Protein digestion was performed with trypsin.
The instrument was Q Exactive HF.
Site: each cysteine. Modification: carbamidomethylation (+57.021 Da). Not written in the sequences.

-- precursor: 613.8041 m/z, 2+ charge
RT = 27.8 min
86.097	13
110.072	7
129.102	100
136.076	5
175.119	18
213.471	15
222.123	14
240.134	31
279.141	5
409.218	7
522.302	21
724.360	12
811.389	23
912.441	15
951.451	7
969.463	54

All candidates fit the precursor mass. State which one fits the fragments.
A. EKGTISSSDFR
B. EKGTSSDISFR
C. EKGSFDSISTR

EKGTSSDISFR, labeled B. Match counts for b and y ions: 4 for A, 7 for B and 4 for C.

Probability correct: 99%
Ions assigned:
86.097 → imm(L/I)
175.119 → y1
240.134 → b2-H2O
409.218 → y3
522.302 → y4
724.360 → y6
811.389 → y7
912.441 → y8
951.451 → y9-H2O
969.463 → y9